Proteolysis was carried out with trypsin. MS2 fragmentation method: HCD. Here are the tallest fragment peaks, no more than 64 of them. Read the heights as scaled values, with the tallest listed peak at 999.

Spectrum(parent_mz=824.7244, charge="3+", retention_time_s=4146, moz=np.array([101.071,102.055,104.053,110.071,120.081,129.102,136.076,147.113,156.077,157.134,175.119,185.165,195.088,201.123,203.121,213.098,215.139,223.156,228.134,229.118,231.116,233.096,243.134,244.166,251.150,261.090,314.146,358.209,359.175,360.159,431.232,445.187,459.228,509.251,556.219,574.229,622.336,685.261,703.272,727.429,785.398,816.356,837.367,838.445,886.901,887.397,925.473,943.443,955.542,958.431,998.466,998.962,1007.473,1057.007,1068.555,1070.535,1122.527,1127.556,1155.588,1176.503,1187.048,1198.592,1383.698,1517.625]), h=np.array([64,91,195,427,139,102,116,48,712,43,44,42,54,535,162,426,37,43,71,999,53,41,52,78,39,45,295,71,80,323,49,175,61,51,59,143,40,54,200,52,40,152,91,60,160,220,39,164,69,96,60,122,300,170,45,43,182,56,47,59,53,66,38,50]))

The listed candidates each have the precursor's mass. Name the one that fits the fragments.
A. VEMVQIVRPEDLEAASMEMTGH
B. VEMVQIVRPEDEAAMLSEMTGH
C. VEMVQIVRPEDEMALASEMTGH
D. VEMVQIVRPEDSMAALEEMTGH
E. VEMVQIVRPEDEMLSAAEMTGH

(D)

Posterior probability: 99%
Marked peaks: 156.077 (y1); 213.098 (y2); 314.146 (y3); 445.187 (y4); 574.229 (y5); 703.272 (y6); 816.356 (y7); 887.397 (y8); 958.431 (y9); 1176.503 (y11); 1517.625 (y14); 837.367 (y15²⁺); 886.901 (y16²⁺); 943.443 (y17²⁺); 1007.473 (y18²⁺); 1057.007 (y19²⁺); 1122.527 (y20²⁺); 1187.048 (y21²⁺); 229.118 (b2); 360.159 (b3); 459.228 (b4); 955.542 (b8); 1383.698 (b12); 195.088 (y2-H2O); 556.219 (y5-H2O); 685.261 (y6-H2O); 998.466 (y18-H2O²⁺); 998.962 (y18-NH3²⁺); 201.123 (a2); 431.232 (a4); 203.121 (int(MV-CO)); 215.139 (int(LE-CO)); 228.134 (int(VQ)); 231.116 (int(MV)); 233.096 (int(MT)); 243.134 (int(LE)); 261.090 (int(EM)); 359.175 (int(MVQ)); 101.071 (immonium Q); 102.055 (immonium E); 104.053 (immonium M); 110.071 (immonium H)